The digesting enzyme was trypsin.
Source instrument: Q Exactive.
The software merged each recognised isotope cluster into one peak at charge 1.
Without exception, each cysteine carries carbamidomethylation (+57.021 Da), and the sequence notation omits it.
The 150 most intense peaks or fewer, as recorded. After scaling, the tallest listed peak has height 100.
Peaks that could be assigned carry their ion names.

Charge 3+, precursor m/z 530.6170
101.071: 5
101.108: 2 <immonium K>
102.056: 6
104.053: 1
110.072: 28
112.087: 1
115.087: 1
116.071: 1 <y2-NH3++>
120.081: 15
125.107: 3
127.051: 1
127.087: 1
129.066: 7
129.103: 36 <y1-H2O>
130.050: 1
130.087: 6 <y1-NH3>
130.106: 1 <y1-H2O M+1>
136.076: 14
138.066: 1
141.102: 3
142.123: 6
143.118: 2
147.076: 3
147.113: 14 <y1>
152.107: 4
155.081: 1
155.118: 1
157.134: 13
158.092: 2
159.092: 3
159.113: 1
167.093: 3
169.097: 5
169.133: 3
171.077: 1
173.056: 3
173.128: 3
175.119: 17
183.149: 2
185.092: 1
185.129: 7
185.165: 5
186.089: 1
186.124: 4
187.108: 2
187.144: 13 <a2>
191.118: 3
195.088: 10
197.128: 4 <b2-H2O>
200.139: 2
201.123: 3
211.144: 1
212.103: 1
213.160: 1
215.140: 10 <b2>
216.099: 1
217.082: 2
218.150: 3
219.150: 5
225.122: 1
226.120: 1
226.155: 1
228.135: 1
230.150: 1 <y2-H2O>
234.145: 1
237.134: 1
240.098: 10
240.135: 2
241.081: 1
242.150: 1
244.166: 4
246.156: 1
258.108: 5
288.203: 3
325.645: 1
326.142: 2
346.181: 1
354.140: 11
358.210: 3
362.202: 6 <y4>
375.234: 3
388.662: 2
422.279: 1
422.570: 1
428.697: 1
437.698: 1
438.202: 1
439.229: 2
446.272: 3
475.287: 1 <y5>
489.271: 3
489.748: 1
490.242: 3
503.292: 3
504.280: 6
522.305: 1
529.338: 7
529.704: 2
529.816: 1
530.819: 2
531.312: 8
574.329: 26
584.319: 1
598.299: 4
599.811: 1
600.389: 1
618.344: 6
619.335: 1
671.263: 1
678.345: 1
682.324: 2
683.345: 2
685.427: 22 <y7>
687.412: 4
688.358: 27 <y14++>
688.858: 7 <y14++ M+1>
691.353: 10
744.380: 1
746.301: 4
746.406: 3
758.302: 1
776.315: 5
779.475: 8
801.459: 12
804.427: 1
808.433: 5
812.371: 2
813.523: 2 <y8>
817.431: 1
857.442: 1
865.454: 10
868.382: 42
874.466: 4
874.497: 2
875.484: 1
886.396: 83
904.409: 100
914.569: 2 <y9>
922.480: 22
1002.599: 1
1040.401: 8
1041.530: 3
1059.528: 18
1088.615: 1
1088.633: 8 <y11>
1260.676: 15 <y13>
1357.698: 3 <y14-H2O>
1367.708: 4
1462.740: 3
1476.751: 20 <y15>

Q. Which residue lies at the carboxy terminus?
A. Lysine (K).

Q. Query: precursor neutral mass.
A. The neutral mass is 1588.829 Da, from (m/z − 1.00728) × 3.

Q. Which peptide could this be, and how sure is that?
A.
1. LTDGDSSTKPLLGGTK	99%